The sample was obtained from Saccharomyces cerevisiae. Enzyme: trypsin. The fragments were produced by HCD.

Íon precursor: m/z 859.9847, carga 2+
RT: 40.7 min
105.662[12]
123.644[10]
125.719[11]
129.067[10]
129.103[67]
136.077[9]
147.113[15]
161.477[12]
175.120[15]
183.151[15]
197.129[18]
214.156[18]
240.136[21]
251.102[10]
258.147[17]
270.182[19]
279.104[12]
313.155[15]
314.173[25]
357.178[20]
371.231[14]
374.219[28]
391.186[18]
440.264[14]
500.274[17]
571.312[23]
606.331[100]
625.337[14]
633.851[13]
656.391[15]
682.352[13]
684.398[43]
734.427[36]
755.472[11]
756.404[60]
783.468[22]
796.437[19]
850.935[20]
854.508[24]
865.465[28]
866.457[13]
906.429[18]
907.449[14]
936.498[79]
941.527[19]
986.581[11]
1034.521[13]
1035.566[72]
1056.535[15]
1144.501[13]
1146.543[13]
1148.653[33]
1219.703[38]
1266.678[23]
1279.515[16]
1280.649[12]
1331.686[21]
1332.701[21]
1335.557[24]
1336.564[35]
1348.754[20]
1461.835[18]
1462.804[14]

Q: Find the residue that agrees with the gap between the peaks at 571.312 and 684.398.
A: gap=113.086; residue=leucine or isoleucine (L/I); residue mass=113.084

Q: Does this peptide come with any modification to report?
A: None to report.

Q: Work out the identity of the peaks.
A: 129.103 y(1)-H2O; 147.113 y(1); 240.136 b(2)-H2O; 258.147 b(2); 313.155 PSQ internal; 314.173 LEA internal; 371.231 b(3); 500.274 b(4); 571.312 b(5); 606.331 y(5); 684.398 b(6); 734.427 y(6); 755.472 a(7); 783.468 b(7); 854.508 b(8); 865.465 y(7); 936.498 y(8); 1035.566 y(9); 1148.653 y(10); 1219.703 y(11); 1348.754 y(12); 1461.835 y(13)

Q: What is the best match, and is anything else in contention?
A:
  KELEALVAMKPSQFK [99%]

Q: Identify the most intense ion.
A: m/z 606.331 is identified as y(5), representing the last 5 residues (PSQFK), charge 1+.